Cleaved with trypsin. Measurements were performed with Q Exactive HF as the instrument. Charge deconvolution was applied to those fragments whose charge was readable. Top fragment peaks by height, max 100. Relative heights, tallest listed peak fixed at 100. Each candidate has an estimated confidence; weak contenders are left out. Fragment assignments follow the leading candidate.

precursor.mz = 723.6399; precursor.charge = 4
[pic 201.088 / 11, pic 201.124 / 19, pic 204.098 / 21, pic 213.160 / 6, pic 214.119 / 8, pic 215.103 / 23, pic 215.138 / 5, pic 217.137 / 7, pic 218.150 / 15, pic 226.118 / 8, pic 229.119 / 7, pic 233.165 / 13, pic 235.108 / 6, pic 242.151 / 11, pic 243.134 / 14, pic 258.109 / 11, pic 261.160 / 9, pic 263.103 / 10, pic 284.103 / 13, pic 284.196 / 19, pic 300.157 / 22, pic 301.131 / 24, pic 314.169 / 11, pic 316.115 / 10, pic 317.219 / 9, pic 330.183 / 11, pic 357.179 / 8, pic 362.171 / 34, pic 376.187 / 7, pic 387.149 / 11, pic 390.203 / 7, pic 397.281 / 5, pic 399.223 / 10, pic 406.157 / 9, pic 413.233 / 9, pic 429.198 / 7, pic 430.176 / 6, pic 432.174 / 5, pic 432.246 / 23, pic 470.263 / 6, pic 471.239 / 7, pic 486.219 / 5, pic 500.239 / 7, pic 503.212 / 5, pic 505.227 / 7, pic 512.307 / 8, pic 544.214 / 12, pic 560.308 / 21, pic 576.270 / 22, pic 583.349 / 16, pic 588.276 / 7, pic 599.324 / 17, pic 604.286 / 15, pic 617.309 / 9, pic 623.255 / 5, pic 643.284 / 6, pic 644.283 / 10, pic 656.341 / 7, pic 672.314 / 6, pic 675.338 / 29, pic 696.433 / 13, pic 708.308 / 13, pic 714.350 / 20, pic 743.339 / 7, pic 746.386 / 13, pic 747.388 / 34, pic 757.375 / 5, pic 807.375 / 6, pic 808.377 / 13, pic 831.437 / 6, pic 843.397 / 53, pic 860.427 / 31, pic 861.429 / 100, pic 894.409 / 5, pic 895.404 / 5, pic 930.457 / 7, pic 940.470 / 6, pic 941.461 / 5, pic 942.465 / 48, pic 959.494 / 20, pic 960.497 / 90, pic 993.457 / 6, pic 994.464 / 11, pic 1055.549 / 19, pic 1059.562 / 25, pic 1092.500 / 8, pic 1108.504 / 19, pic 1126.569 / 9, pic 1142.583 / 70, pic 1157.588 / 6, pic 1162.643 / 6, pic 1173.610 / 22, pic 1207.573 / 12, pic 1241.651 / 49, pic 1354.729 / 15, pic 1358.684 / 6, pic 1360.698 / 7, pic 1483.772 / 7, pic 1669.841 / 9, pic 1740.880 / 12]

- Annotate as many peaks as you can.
  1142.583: y10, 843.397: y7, 1241.651: y11, 942.465: y8, 300.157: int. LAD, 714.350: y6, 284.196: b3, 1055.549: y9, 599.324: y5, 583.349: b6, 1354.729: y12, 696.433: b7, 1740.880: y16, 387.149: int. ADAE, 314.169: int. AEI, 258.109: int. AGE, 316.115: int. DAE, 399.223: int. VLAD, 413.233: y3, 1669.841: y15, 357.179: int. VAGE, 429.198: int. DAEI, 1483.772: y13, 397.281: b4

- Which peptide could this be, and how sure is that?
  ALVLADLVAGEVADAEIVSLVEDSVTHR
Confidence: 0.99

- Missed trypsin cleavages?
  None.